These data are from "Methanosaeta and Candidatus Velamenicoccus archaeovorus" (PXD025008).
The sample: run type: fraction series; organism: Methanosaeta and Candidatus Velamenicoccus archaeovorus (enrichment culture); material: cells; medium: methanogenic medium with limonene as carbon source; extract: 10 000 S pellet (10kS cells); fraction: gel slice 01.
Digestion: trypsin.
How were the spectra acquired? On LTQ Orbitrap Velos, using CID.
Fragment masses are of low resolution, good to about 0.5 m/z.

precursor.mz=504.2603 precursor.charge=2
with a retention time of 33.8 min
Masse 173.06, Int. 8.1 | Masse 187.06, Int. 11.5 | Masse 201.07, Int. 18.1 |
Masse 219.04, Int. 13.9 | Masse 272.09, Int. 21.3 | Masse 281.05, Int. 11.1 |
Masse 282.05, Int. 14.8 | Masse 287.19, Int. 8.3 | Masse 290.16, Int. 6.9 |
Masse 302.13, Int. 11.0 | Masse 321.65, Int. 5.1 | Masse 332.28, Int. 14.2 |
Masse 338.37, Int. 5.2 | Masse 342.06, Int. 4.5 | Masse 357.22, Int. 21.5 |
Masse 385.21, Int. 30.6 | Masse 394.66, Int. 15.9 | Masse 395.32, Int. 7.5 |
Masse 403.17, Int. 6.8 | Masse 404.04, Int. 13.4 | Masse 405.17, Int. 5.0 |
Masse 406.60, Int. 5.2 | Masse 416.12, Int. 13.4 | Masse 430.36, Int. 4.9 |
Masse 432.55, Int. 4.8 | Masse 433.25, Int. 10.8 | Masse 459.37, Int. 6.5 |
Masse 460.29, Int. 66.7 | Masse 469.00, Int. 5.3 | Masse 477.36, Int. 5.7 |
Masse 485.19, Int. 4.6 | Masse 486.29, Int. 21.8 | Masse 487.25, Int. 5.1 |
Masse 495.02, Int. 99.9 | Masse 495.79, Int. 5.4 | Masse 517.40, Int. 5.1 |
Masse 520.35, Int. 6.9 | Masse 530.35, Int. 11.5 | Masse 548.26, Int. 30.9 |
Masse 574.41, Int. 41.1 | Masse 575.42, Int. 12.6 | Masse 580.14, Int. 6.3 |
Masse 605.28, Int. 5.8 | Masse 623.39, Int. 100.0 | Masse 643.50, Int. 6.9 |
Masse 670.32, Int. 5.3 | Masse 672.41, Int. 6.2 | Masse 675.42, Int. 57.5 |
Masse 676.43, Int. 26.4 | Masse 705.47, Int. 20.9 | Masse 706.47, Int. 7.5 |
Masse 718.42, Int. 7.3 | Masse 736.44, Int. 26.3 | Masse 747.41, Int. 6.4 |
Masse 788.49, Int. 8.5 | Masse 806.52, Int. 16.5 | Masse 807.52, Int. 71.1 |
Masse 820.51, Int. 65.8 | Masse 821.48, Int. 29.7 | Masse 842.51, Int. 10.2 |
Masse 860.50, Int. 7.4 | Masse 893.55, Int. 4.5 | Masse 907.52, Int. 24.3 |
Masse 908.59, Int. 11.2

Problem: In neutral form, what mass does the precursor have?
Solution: The value is 1006.506 Da, the product of (m/z − 1.00728) and 2.

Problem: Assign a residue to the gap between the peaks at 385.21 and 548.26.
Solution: The separation is 163.05, consistent with tyrosine (Y) at residue mass 163.06.

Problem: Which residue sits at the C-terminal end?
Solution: Arginine (R).

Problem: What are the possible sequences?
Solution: AEALYGIDR (0.99)

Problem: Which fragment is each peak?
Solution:
290.16: y(2)
403.17: y(3)
460.29: y(4)
623.39: y(5)
736.44: y(6)
807.52: y(7)
201.07: b(2)
272.09: b(3)
385.21: b(4)
548.26: b(5)
530.35: b(5)-H2O
173.06: a(2)
357.22: a(4)
520.35: a(5)
495.02: prec-H2O++

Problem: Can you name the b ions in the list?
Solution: b2, b3, b4 and b5.

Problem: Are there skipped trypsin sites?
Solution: No, none.

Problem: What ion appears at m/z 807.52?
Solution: m/z 807.52 is assigned as y(7), that is, the last 7 residues (ALYGIDR), charge 1+.